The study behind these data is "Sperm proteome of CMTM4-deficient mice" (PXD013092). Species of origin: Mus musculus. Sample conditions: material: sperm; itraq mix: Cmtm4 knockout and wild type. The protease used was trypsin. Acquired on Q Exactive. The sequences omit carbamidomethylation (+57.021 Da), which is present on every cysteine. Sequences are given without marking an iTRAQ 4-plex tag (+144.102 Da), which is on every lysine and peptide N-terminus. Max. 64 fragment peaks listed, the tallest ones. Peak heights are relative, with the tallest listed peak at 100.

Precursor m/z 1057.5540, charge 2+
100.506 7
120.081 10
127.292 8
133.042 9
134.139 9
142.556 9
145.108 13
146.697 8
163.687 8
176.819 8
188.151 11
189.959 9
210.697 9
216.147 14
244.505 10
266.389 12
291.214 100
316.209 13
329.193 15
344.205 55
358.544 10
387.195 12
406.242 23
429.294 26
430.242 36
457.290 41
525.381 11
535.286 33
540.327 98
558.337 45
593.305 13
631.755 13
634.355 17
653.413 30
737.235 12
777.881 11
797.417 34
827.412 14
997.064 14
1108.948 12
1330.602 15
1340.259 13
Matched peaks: 291.214 [y1]; 540.327 [b4-H2O]; 344.205 [b2]; 558.337 [b4]; 457.290 [b3]; 797.417 [y5]; 535.286 [y3]; 653.413 [b5-H2O]; 429.294 [a3]; 406.242 [y2]; 634.355 [y4]; 1330.602 [y10]; 216.147 [b1]; 145.108 [whole tag]; 316.209 [a2]; 188.151 [a1]
Shortlist:
* AQLTLLGTEMDYVEDK: high, 99%
PTMs: only the fixed ones
Elemental formula: C87[13C]6H152N20[15N]2O31S
Precursor error: +3.7 ppm
Intensity explained: 65%
Cleavages seen: 10 of 15